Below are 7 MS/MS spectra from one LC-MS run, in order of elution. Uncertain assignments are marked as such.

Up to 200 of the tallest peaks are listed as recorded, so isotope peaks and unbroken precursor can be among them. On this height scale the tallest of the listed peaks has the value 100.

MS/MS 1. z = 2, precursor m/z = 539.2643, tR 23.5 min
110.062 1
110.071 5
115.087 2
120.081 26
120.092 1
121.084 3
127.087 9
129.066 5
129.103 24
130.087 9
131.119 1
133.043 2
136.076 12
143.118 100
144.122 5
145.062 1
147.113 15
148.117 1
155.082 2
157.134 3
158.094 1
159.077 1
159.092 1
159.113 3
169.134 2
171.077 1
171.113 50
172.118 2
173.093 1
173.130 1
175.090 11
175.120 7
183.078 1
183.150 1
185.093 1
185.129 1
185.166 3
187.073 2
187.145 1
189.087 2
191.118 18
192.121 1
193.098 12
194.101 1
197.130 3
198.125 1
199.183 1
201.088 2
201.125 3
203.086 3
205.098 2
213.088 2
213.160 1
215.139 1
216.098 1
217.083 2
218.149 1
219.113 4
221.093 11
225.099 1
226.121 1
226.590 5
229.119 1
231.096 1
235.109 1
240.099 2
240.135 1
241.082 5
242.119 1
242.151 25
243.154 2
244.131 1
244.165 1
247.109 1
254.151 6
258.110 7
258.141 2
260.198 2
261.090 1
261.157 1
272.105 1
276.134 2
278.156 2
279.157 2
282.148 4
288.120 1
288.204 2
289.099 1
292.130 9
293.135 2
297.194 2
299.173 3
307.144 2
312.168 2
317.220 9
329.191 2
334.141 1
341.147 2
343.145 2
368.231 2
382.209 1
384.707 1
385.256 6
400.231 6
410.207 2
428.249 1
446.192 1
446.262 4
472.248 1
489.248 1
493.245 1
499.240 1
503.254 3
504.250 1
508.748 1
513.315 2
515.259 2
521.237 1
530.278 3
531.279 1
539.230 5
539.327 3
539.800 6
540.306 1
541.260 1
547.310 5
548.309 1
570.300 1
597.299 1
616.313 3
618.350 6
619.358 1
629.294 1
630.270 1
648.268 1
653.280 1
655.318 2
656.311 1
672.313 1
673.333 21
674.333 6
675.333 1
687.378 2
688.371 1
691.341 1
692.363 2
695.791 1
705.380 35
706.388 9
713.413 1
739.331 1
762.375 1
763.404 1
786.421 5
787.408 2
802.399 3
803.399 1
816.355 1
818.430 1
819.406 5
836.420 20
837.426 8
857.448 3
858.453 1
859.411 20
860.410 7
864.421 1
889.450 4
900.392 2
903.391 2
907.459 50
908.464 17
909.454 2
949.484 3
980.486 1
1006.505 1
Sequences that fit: {"AFGEC[Carbamidomethyl]QPLR": 0.90}
Monoisotopic mass: 1076.5073 Da
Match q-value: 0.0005
Peak identities:
120.081 imm. F
121.084 imm. F 13C
133.043 imm. C(cam)
158.094 y1-NH3+
175.120 y1+
191.118 a2+
192.121 a2+ 13C
219.113 b2+
276.134 b3+
288.204 y2+
368.231 y3-NH3+
385.256 y3+
513.315 y4+
859.411 y7+
860.410 y7+ 13C

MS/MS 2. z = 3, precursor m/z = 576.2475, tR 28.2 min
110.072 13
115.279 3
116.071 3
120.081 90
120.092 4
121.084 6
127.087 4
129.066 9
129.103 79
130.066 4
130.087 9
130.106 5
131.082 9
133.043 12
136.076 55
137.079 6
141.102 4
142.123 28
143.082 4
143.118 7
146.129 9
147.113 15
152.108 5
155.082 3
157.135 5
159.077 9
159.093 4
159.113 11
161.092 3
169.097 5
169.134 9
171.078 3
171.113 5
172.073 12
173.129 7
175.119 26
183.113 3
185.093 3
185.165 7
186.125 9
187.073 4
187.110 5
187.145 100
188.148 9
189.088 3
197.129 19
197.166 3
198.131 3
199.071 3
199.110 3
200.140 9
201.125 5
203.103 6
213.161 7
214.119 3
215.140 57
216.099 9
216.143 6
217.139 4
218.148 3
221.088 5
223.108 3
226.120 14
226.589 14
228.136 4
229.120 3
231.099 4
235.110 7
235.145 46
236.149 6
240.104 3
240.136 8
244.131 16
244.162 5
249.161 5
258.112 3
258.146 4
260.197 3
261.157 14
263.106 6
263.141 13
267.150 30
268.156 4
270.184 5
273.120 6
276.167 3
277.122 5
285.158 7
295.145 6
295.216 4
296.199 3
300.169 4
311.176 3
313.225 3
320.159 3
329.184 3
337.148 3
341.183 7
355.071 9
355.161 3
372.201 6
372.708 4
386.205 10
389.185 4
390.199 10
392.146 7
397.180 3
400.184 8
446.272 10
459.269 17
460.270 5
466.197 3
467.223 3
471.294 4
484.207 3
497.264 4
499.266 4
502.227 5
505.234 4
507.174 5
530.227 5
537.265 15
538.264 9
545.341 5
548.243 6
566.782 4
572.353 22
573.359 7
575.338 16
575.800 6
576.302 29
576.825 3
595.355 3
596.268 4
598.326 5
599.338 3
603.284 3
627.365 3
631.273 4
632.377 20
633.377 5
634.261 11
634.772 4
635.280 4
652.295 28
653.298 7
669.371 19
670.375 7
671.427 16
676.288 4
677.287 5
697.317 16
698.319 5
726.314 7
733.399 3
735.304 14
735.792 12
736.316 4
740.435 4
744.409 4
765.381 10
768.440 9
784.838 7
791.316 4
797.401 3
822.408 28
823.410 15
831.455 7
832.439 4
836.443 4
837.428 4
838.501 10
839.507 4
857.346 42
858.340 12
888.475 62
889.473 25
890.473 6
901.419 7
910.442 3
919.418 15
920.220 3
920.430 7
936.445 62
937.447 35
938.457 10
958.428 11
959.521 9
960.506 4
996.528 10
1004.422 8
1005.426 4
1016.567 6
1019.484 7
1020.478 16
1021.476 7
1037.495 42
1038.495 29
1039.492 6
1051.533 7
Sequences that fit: {"ASVSDN[Deamidated]GHGSEFSFER": 0.60}
Peak identities:
110.072 imm. H
120.081 imm. F
121.084 imm. F 13C
131.082 a2+
159.077 b2+
175.119 y1+
226.120 y3++
240.136 b3-H2O+
258.146 b3+
548.243 y9++
735.304 y13++
784.838 y14++
901.419 y7+
958.428 y8+

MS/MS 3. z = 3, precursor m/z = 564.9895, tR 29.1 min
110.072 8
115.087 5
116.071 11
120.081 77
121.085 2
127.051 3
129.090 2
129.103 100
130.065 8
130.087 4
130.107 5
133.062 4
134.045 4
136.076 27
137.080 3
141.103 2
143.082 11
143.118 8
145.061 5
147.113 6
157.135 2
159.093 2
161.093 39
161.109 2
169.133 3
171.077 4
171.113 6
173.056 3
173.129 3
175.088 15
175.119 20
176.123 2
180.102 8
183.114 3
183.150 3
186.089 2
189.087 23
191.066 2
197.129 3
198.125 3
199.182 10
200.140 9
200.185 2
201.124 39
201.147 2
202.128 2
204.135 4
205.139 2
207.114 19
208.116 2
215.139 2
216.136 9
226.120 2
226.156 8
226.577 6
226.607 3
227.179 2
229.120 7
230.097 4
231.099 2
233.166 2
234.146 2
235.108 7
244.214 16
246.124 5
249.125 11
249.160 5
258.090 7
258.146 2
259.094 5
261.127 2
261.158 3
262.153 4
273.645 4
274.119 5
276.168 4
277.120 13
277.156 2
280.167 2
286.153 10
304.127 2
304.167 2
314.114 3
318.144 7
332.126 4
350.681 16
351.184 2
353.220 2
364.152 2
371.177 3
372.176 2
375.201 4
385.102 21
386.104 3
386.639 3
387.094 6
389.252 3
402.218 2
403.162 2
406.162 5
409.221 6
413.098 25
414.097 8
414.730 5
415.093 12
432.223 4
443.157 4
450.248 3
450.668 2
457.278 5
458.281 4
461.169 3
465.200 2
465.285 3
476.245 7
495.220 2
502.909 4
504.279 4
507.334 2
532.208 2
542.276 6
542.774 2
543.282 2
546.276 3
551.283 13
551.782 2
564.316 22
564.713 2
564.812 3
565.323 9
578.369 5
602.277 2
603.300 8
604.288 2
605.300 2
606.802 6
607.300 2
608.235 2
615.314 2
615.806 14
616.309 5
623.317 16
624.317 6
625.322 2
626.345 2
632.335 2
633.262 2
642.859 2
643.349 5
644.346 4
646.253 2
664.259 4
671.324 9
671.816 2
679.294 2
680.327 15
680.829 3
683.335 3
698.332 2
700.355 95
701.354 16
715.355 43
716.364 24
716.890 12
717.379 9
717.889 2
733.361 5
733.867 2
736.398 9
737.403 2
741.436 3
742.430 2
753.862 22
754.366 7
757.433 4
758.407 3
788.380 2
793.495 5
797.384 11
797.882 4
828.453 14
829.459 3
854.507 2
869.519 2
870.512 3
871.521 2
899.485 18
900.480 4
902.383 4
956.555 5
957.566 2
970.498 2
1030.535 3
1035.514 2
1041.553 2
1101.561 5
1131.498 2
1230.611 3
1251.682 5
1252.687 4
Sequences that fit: {"SKPKPLAAYLFTNNK via the M+1 peak": 0.95}
Monoisotopic mass: 1690.9406 Da
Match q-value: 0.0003
Peak identities:
120.081 imm. F
121.085 imm. F 13C
129.103 y1-H2O+
130.087 y1-NH3+
130.107 y1-H2O+ 13C
136.076 imm. Y
137.080 imm. Y 13C
147.113 y1+
198.125 b2-H2O+
216.136 b2+
261.158 y2+
353.220 b7-NH3++
375.201 y3+
476.245 y4+
605.300 y5-H2O+
623.317 y5+
624.317 y5+ 13C
625.322 y5+ 13C2
626.345 y11++
736.398 y6+
737.403 y6+ 13C
793.495 b8+
956.555 b9+
957.566 b9+ 13C
970.498 y8+
1041.553 y9+
1251.682 y11+
1252.687 y11+ 13C

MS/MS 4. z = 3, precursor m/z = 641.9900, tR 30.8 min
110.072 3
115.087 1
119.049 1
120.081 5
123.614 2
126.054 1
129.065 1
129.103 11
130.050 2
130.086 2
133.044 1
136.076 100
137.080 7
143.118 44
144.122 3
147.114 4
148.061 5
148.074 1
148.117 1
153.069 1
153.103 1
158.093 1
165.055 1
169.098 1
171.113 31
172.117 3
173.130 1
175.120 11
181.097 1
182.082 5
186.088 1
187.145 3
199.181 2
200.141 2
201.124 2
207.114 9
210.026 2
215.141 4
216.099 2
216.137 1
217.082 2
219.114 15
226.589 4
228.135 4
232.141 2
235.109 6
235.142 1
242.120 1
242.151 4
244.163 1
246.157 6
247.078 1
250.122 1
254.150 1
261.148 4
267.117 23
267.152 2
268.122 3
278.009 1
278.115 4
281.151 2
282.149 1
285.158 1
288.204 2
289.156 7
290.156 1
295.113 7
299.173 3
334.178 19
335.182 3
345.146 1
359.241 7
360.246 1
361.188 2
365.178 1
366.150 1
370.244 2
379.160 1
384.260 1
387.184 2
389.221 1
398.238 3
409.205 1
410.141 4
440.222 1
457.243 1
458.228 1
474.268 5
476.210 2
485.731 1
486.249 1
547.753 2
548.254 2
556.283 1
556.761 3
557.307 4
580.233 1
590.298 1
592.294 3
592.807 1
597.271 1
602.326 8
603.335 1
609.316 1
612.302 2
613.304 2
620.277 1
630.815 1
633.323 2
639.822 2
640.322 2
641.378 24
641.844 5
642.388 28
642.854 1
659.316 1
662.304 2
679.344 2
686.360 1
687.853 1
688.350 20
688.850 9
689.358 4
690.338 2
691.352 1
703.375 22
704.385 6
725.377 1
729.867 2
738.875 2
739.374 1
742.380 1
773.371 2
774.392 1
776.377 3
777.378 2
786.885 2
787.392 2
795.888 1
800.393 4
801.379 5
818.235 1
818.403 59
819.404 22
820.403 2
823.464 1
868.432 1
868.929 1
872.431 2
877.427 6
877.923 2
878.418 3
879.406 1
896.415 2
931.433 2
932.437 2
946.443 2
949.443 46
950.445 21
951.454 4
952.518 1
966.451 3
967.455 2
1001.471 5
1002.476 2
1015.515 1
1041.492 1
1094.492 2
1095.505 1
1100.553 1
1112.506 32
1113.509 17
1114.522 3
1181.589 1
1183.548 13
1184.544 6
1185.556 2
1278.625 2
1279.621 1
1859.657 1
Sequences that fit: {"AVYNTPPSKFETIDQ[Deamidated]GR": 0.98}
Monoisotopic mass: 1922.9374 Da
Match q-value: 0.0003
Peak identities:
120.081 imm. F
136.076 imm. Y
137.080 imm. Y 13C
143.118 a2+
144.122 a2+ 13C
153.103 b2-H2O+
158.093 y1-NH3+
171.113 b2+
172.117 b2+ 13C
175.120 y1+
181.097 y3++
187.145 int(TI-CO)
215.141 int(TI)
216.099 int(NT)
216.137 int(SK)
232.141 y2+
278.115 int(YN)
334.178 b3+
335.182 b3+ 13C
361.188 y3+
379.160 int(YNT)
476.210 y4+
557.307 int(PPSKF)
630.815 y11-H2O++
639.822 y11++
640.322 y11++ 13C
679.344 y12-H2O++
688.350 y12++
688.850 y12++ 13C
690.338 y6+
725.377 b7-H2O+
729.867 y13-H2O++
738.875 y13++
739.374 y13++ 13C
773.371 b14-H2O++
786.885 y14-H2O++
787.392 y14-H2O++ 13C
795.888 y14++
801.379 y7-H2O+
868.432 y15-H2O++
868.929 y15-H2O++ 13C
877.427 y15++
877.923 y15++ 13C
878.418 y15++ 13C2
949.443 y8-NH3+
950.445 y8-NH3+ 13C
951.454 y8-NH3+ 13C2
966.451 y8+
967.455 y8+ 13C
1181.589 y10+
1278.625 y11+
1279.621 y11+ 13C

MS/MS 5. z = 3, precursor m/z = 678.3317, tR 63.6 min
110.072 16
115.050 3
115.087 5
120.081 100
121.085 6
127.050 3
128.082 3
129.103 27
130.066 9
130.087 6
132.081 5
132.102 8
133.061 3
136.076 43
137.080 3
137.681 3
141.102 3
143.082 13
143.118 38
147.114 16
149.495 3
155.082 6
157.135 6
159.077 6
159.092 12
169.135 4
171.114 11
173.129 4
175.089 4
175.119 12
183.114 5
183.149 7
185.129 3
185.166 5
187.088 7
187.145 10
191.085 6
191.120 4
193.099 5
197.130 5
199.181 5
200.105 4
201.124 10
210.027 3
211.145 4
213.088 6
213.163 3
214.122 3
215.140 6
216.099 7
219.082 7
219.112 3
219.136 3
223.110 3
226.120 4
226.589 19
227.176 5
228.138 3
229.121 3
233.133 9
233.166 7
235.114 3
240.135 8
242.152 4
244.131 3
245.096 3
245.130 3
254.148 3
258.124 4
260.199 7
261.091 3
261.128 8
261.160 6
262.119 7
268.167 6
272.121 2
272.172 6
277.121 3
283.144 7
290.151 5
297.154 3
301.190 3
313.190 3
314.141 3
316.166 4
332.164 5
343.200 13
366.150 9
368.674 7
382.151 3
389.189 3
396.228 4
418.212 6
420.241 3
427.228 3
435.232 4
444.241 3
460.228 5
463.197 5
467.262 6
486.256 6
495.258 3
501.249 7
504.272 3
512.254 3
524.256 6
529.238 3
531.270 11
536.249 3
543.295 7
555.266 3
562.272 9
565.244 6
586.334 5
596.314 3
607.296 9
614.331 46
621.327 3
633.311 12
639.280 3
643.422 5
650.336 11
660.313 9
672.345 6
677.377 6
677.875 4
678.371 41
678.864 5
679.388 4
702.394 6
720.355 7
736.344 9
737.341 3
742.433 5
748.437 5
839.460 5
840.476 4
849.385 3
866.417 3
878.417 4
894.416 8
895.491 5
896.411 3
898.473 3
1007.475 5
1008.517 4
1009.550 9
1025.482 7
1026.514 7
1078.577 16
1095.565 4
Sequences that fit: {"GGFMEFDKLIASPDM[Oxidation]MVK via the M+1 peak": 0.30, "GGFMEFDKLIASPDMM[Oxidation]VK via the M+1 peak": 0.20}
The site of the modification is ambiguous.
Peak identities under the best match:
115.050 b2+
120.081 imm. F
121.085 imm. F 13C
129.103 y1-H2O+
130.087 y1-NH3+
147.114 y1+
262.119 b3+
368.674 y6++
524.256 y4+
639.280 y5+
672.345 y6-CH4SO+
736.344 y6+
737.341 y6+ 13C
894.416 y8+
1007.475 y9+
1025.482 b9+

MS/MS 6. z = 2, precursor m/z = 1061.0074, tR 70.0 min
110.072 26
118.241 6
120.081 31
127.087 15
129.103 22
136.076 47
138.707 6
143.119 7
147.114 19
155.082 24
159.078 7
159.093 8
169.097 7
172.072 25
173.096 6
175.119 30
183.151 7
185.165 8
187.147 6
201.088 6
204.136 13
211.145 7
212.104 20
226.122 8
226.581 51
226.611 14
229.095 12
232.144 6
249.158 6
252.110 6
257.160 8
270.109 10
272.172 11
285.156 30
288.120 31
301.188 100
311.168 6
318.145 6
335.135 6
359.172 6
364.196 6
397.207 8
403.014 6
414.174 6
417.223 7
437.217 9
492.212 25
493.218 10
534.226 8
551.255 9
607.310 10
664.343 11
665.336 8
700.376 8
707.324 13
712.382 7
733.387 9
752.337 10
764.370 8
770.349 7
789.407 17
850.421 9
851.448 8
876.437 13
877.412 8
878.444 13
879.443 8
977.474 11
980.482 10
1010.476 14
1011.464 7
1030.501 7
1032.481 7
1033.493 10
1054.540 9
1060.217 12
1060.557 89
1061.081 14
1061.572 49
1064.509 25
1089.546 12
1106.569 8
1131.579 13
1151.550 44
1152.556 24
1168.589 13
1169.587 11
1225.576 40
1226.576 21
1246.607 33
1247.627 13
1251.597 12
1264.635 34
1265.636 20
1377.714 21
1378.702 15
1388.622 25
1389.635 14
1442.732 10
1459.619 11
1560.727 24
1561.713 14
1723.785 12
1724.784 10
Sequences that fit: {"GNLLYTAYGSAGQW[Dioxidation]GLFDR": 0.85}
Monoisotopic mass: 2119.9963 Da
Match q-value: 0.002
Peak identities:
120.081 imm. F
136.076 imm. Y
159.093 imm. W
172.072 b2+
175.119 y1+
257.160 a3+
285.156 b3+
437.217 y3+
607.310 y5+
733.387 b7+
878.444 b8-H2O+
879.443 b8-H2O+ 13C
1010.476 y8+
1032.481 y18++
1151.550 b12-NH3+
1152.556 b12-NH3+ 13C
1168.589 b12+
1169.587 b12+ 13C
1225.576 y11+
1226.576 y11+ 13C
1388.622 y12+
1389.635 y12+ 13C
1560.727 y14+
1723.785 y15+
1724.784 y15+ 13C

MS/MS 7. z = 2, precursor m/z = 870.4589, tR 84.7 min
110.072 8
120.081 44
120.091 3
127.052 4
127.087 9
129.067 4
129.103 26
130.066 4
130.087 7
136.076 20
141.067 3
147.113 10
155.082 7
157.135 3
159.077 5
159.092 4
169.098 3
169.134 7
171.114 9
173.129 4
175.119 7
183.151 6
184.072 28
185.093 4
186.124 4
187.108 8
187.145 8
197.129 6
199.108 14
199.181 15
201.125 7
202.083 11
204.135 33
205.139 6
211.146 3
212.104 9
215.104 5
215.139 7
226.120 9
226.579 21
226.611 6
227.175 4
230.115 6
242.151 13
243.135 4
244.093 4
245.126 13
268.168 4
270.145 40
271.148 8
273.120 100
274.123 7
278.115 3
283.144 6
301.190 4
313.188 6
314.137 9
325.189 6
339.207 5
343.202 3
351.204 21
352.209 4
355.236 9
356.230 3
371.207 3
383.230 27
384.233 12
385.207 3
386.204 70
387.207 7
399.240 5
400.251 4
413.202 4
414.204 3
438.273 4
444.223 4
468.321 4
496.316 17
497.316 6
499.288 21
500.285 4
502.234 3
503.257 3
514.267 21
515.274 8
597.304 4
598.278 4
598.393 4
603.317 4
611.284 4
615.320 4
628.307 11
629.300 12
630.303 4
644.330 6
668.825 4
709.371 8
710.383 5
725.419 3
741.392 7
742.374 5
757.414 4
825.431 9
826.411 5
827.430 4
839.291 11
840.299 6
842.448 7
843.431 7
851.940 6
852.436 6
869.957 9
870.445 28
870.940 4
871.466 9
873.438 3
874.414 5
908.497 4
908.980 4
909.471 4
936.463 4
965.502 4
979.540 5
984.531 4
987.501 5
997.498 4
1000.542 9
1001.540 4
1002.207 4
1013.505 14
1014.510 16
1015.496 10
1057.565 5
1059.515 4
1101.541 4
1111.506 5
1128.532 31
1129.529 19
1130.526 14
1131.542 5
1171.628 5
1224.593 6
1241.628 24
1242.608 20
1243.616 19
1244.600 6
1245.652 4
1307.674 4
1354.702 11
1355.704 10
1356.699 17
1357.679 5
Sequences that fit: {"[Carbamyl]-TGALLLDGNTLNYFGK": 0.90}
Monoisotopic mass: 1738.8890 Da
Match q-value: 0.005
Peak identities:
120.081 imm. F
129.067 int(GA)
129.103 y1-H2O+
130.087 y1-NH3+
136.076 imm. Y
147.113 y1+
184.072 b2-H2O+
186.124 y2-H2O+
187.108 y2-NH3+
187.145 int(TL-CO)
197.129 int(TL-H2O)
199.181 int(LL-CO)
202.083 b2+
204.135 y2+
205.139 y2+ 13C
215.139 int(TL)
227.175 int(LL)
242.151 int(GAL)
245.126 a3+
273.120 b3+
274.123 b3+ 13C
278.115 int(NY)
351.204 y3+
352.209 y3+ 13C
355.236 int(GALL)
386.204 b4+
387.207 b4+ 13C
499.288 b5+
514.267 y4+
515.274 y4+ 13C
611.284 y5-NH3+
628.307 y5+
741.392 y6+
842.448 y7+
1013.505 y9+
1014.510 y9+ 13C
1111.506 y10-NH3+
1128.532 y10+
1129.529 y10+ 13C
1130.526 y10+ 13C2
1224.593 y11-NH3+
1241.628 y11+
1354.702 y12+
1355.704 y12+ 13C

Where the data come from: The sample material stems from Arabidopsis thaliana. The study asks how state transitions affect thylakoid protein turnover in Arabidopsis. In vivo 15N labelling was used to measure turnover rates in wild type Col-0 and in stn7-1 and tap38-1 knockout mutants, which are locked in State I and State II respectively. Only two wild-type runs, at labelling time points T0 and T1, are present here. The sample: strain: Col-0; genotype: wild type; treatment: 15N metabolic labelling. Peptides were generated by digestion with trypsin. How were the spectra acquired? On Orbitrap Exploris 240, using HCD.